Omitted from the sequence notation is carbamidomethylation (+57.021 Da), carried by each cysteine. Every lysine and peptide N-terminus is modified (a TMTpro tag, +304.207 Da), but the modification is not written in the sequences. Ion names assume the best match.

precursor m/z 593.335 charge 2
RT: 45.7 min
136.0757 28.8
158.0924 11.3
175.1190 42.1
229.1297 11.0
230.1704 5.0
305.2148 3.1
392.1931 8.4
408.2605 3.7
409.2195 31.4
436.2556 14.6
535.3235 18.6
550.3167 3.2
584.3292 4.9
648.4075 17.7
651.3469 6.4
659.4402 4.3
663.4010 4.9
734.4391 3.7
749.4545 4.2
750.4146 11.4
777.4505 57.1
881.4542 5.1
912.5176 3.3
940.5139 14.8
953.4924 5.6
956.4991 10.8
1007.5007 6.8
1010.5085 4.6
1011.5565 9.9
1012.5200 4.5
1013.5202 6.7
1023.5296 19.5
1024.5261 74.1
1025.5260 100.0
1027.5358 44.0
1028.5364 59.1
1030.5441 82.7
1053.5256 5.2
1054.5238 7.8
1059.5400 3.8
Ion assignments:
  175.1190 y1 +R
  409.2195 y3 +YA
  651.3469 y5 +LE
  750.4146 y6 +V
  436.2556 b1 +M
  535.3235 b2 +V
  648.4075 b3 +L
  777.4505 b4 +E
  940.5139 b5 +Y
  1011.5565 b6 +A
  158.0924 y1-NH3
  229.1297 y2-NH3
  392.1931 y3-NH3
  408.2605 a1
  749.4545 a4
  912.5176 a5
  584.3292 parent-H2O^2+
  136.0757 Y immonium
  305.2148 tag ion
Assignment: MVLEYAR
Reliability: almost certain, 99%
Molecular formula: C47[13C]7H89N11[15N]2O14S
Taxon: Mus musculus

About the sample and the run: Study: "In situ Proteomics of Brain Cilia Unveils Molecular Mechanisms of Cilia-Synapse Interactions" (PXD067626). Species of origin: Mus musculus. Proximity biotinylation with an Arl13b-TurboID knock-in mouse was used to map the proteome of primary cilia in brain and compare it with kidney cilia. Streptavidin-enriched biotinylated proteins from TurboID and control tissues were quantified by multiplexed TMTpro proteomics after high-pH fractionation. Conditions of this sample: extract: streptavidin-enriched biotinylated proteins; fraction: fraction 6. Enzymatic digestion was performed using trypsin. The fragmentation method was HCD.